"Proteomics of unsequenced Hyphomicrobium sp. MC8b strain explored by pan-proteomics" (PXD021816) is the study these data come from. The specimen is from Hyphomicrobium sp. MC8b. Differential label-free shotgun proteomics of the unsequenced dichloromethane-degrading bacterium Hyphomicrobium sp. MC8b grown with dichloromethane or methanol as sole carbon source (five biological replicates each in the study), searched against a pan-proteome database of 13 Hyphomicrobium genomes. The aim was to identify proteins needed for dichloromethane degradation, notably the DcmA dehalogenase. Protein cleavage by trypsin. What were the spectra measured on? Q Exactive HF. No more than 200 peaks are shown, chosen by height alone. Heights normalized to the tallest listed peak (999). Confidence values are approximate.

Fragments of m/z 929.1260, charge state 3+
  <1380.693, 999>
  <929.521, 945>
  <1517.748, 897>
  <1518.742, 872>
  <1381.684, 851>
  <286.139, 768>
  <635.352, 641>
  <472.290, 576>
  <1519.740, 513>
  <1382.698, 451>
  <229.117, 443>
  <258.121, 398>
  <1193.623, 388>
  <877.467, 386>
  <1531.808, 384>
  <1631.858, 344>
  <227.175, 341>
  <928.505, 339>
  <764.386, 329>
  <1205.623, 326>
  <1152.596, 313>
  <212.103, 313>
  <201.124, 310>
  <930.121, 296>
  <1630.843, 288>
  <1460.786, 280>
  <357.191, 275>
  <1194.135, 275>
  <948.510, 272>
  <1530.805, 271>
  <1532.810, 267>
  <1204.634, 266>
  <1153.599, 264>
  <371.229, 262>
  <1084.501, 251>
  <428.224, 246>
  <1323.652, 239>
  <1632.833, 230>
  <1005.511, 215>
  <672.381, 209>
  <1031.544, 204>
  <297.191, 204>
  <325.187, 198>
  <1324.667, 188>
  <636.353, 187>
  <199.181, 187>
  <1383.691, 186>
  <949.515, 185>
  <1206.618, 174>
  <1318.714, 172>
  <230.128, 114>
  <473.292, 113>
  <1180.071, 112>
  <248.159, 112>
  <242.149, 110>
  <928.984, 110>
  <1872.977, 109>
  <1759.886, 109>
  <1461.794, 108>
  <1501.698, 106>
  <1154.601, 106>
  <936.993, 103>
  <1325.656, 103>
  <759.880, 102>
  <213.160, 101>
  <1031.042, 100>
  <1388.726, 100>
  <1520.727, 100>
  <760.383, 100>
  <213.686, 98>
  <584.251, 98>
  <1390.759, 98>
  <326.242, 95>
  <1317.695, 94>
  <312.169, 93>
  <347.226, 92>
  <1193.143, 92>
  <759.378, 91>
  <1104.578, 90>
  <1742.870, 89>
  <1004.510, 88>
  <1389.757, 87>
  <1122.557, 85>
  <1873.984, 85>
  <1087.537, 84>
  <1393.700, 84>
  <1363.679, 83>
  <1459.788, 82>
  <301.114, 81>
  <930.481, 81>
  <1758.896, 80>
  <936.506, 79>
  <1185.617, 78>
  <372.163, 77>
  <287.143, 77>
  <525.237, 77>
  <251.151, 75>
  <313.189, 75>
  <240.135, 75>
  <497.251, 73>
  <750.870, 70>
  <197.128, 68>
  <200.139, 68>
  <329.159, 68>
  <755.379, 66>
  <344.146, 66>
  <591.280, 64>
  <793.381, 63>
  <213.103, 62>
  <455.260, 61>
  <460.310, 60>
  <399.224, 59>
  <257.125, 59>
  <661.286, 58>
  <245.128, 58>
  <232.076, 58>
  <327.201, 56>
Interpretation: VAWANADN[Deamidated]ALQIHGGNGFALEYPISR
Reliability: low
Also possible: VAWANADNALQ[Deamidated]IHGGNGFALEYPISR, very low
Localization is not certain.
Fragment assignments, taking the likeliest candidate: 245.13 -> y2-NH3; 257.13 -> ANA internal; 301.11 -> NAD internal; 313.19 -> ALQ internal; 329.16 -> AWA internal; 357.19 -> b3; 372.16 -> WAN internal; 428.22 -> b4; 455.26 -> y4-NH3; 472.29 -> y4; 473.29 -> y4 13C; 525.24 -> b5-NH3; 635.35 -> y5; 636.35 -> y5 13C; 750.87 -> y14-NH3++; 759.38 -> y14++; 759.88 -> y14++ 13C; 760.38 -> y14++ 13C2; 764.39 -> y6; 877.47 -> y7; 936.51 -> y17++; 948.51 -> y8; 949.52 -> y8 13C; 1122.56 -> y21++; 1152.60 -> y10; 1153.60 -> y10 13C; 1154.60 -> y10 13C2; 1323.65 -> y12; 1324.67 -> y12 13C; 1363.68 -> y13-NH3; 1380.69 -> y13; 1381.68 -> y13 13C; 1382.70 -> y13 13C2; 1383.69 -> y13 13C3; 1501.70 -> b15-H2O; 1517.75 -> y14; 1518.74 -> y14 13C; 1519.74 -> y14 13C2; 1630.84 -> y15; 1631.86 -> y15 13C; 1758.90 -> y16; 1759.89 -> y16 13C